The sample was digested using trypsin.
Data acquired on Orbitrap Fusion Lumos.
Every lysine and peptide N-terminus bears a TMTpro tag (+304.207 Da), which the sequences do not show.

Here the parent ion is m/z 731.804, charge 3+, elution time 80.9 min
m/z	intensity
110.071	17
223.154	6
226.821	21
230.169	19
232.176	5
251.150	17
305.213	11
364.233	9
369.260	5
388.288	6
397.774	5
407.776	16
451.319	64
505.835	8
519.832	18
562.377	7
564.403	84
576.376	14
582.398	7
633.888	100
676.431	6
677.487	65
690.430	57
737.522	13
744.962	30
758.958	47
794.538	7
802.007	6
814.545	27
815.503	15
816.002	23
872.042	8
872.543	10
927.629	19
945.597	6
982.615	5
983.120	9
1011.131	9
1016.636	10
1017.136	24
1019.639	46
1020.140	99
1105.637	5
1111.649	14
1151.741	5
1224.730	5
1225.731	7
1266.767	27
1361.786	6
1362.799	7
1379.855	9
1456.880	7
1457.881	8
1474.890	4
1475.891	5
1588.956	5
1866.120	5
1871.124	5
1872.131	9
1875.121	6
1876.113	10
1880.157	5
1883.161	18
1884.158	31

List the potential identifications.
* KGPFIDLHLLK | 99%

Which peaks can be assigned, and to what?
110.071 -> imm(H) | 223.154 -> internal-LH-CO | 251.150 -> internal-LH | 305.213 -> intact tag | 364.233 -> internal-LHL | 369.260 -> b1²⁺ | 397.774 -> b2²⁺ | 407.776 -> y4²⁺ | 451.319 -> y1 | 519.832 -> b4²⁺ | 564.403 -> y2 | 576.376 -> b5²⁺ | 633.888 -> b6²⁺ | 677.487 -> y3 | 690.430 -> b7²⁺ | 737.522 -> b1 | 758.958 -> b8²⁺ | 794.538 -> b2 | 814.545 -> y4 | 815.503 -> b9²⁺ | 816.002 -> b9²⁺ 13C | 872.042 -> b10²⁺ | 872.543 -> b10²⁺ 13C | 927.629 -> y5 | 1151.741 -> b5 | 1266.767 -> b6 | 1379.855 -> b7 | 1456.880 -> y10 | 1457.881 -> y10 13C

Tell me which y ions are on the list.
y1, y2, y3, y4, y5 and y10.

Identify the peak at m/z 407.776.
The m/z 407.776 peak is y4²⁺, meaning the last 4 residues (HLLK), charge 2+.